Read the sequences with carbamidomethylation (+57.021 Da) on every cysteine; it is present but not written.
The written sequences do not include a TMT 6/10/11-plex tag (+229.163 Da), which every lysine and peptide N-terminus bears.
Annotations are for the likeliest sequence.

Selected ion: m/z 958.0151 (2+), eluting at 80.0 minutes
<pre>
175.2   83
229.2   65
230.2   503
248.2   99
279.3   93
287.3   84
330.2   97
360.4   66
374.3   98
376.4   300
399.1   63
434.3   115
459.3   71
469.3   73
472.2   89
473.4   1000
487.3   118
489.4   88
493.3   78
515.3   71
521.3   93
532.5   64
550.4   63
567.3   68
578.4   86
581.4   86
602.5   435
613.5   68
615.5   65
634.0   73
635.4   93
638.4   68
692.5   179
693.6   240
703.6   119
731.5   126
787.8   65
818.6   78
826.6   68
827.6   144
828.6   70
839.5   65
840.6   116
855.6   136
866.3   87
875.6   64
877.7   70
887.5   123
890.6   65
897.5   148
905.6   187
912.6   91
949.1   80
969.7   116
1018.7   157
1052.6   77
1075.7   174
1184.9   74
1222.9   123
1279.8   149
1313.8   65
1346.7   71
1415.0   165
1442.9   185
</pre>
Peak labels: 287.3 is b1, 374.3 is b2, 376.4 is y1, 459.3 is a3, 469.3 is b3-H2O, 473.4 is y2, 487.3 is b3, 602.5 is b4, 693.6 is y4, 703.6 is a5, 731.5 is b5, 818.6 is b6, 840.6 is y5, 877.7 is a7, 887.5 is b7-H2O, 897.5 is y6, 905.6 is b7, 949.1 is parent-H2O²⁺, 1018.7 is b8, 1075.7 is b9, 1184.9 is y9, 1279.8 is b11, 1313.8 is y10, 1442.9 is b12
First choice: GSLDESSLGFGYPK
Estimated confidence: 0.99
Mods: only the fixed ones
Formula: C81[13C]8H137N17[15N]2O27
Mass error: +0.8 ppm
Intensity explained: 52%
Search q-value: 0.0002
Protein: TNF receptor-associated factor 4 (TRAF4, Q9BUZ4)
Residues: 425-438
Observed mass: 1914.016 Da

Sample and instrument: Sample origin: Homo sapiens. Proteins were cut into peptides with trypsin. Instrument used: Orbitrap Fusion. Fragmentation used: HCD. Fragment masses are of low resolution, good to about 0.5 m/z.